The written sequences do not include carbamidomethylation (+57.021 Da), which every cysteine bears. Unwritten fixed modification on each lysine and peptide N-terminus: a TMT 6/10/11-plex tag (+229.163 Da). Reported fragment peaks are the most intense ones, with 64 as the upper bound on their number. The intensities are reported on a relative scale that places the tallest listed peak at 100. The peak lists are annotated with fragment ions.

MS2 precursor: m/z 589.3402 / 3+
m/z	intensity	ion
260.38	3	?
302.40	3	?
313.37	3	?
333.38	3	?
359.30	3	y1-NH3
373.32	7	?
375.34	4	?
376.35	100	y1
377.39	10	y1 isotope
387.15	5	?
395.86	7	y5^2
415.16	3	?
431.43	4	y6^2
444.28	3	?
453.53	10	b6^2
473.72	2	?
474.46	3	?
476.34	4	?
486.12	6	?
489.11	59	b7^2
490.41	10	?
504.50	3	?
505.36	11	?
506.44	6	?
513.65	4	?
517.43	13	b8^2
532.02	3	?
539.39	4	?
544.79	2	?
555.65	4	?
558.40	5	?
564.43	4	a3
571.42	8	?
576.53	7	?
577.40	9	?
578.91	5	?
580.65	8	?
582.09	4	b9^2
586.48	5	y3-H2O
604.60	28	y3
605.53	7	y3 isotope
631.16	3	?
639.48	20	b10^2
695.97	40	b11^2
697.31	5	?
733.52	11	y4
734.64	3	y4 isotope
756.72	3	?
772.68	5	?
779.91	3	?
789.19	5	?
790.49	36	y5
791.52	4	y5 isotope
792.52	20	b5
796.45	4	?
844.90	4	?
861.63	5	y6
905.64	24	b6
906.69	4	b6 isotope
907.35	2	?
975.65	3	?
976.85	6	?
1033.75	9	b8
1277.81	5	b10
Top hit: NTFTVLAGEDLK 0.99
PTMs: only the fixed ones
Calculated mass: 1765.0027 Da
Precursor error: -2.2 ppm
Share of listed intensity explained: 71%
Bonds covered: 7 of 11
From protein: Titin (Ttn, A2ASS6)
Position in protein: 23944-23955
Precursor neutral mass: 1764.999 Da
Order taken from the database: N1-V5

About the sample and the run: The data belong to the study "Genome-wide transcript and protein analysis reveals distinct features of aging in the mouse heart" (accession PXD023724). The sample analysed here came from Mus musculus. Digest: trypsin. Mass spectrometer: Orbitrap Fusion. Fragmentation method: CID. MS2 resolution: low (0.5 m/z tolerance).